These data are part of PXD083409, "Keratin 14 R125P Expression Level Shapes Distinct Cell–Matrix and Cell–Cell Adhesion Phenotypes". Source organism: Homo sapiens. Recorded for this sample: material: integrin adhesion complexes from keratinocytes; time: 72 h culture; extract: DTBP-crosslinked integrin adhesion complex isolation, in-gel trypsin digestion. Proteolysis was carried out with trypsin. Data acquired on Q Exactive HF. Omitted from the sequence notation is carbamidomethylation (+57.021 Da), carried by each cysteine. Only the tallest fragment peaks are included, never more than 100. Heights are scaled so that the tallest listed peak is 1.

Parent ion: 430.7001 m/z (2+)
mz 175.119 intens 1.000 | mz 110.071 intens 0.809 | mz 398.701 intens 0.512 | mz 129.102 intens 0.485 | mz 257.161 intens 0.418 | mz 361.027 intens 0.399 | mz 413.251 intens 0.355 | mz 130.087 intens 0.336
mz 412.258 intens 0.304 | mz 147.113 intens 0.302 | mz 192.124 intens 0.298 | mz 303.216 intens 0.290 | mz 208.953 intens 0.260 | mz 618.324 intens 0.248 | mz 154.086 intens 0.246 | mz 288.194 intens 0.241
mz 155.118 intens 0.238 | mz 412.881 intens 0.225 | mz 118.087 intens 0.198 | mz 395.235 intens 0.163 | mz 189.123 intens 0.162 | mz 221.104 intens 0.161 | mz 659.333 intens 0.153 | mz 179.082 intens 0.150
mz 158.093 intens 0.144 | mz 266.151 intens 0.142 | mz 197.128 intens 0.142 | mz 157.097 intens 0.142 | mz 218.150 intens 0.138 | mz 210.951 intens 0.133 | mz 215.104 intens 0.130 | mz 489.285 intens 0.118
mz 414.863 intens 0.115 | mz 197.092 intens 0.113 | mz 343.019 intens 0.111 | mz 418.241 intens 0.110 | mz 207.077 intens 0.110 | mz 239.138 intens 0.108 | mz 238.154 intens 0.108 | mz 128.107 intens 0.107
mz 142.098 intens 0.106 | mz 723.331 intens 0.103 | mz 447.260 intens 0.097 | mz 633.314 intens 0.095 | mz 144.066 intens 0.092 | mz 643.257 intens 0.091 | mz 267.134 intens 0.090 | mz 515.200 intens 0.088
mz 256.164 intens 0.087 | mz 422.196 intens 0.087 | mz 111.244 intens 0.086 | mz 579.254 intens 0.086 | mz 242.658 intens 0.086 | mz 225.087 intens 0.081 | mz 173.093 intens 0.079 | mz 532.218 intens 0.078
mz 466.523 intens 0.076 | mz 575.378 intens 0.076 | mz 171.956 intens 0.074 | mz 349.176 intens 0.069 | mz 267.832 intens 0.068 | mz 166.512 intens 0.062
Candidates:
  HM(+15.99)ETQAK: 98%
Elemental formula: C34H57N11O13S; Calculated monoisotopic mass: 859.3858 Da; Cleavages seen: 5 of 6; Measured neutral mass: 859.386 Da
Labelled peaks: 110.071 -> imm. H | 129.102 -> y1-H2O | 130.087 -> y1-NH3 | 147.113 -> y1 | 218.150 -> y2 | 221.104 -> b2-CH4SO | 398.701 -> p-CH4SO++ | 422.196 -> p-NH3++ | 447.260 -> y4 | 515.200 -> b4 | 579.254 -> b5-CH4SO | 643.257 -> b5 | 723.331 -> y6